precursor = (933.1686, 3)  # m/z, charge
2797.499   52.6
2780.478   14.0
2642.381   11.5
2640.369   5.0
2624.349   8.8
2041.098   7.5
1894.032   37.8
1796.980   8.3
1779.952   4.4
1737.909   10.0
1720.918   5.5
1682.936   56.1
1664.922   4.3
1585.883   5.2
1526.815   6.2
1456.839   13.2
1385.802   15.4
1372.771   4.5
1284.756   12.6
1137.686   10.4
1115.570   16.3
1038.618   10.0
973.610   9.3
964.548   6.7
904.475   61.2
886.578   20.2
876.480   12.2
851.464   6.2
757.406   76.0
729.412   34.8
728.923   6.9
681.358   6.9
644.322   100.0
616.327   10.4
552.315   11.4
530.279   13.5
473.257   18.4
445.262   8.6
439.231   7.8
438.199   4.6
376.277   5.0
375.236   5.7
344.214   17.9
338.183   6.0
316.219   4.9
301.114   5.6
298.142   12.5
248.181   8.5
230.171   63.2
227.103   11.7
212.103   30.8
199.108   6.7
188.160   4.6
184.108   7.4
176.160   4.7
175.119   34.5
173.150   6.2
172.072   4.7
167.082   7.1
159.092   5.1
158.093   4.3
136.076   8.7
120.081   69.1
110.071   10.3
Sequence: [+229.1629]-NEGNIFPNPEATFVK[+229.1629]EITYR (0.99)
Precursor mass error: -0.4 ppm
Share of listed intensity explained: 85%
Cleavages seen: 19 of 19
Protein match: FACT complex subunit SPT16 (SUPT16H, Q9Y5B9)
Protein positions: 582-601
Protein's organism: Homo sapiens
Precursor neutral mass: 2796.484 Da
Residues whose order the peaks leave open: none
Annotated peaks:
2797.499   52.6 parent
2780.478   14.0 ?
2642.381   11.5 ?
2640.369   5.0 ?
2624.349   8.8 ?
2041.098   7.5 y15
1894.032   37.8 y14
1796.980   8.3 y13
1779.952   4.4 y13-NH3
1737.909   10.0 ?
1720.918   5.5 ?
1682.936   56.1 y12
1664.922   4.3 y12-H2O
1585.883   5.2 y11
1526.815   6.2 ?
1456.839   13.2 y10
1385.802   15.4 y9
1372.771   4.5 ?
1284.756   12.6 y8
1137.686   10.4 y7
1115.570   16.3 b8
1038.618   10.0 y6
973.610   9.3 ?
964.548   6.7 ?
904.475   61.2 b6
886.578   20.2 ?
876.480   12.2 a6
851.464   6.2 ?
757.406   76.0 b5
729.412   34.8 a5
728.923   6.9 y10++
681.358   6.9 y5
644.322   100.0 b4
616.327   10.4 a4
552.315   11.4 y4
530.279   13.5 b3
473.257   18.4 b2
445.262   8.6 a2
439.231   7.8 y3
438.199   4.6 internal PNPE
376.277   5.0 ?
375.236   5.7 ?
344.214   17.9 b1
338.183   6.0 y2
316.219   4.9 a1
301.114   5.6 internal EGN
298.142   12.5 internal PEA
248.181   8.5 ?
230.171   63.2 tag ion
227.103   11.7 internal PE
212.103   30.8 internal PN
199.108   6.7 internal PE-CO
188.160   4.6 ?
184.108   7.4 internal PN-CO
176.160   4.7 ?
175.119   34.5 y1
173.150   6.2 ?
172.072   4.7 internal GN
167.082   7.1 ?
159.092   5.1 ?
158.093   4.3 y1-NH3
136.076   8.7 Imm-Y
120.081   69.1 Imm-F
110.071   10.3 ?

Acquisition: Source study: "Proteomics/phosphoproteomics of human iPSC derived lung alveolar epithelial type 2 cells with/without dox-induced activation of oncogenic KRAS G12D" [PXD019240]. organism=Homo sapiens. Proteolytic enzyme: trypsin. Instrument | Q Exactive HF-X. Fragment peaks have been charge-reduced to 1+ wherever their charge could be determined.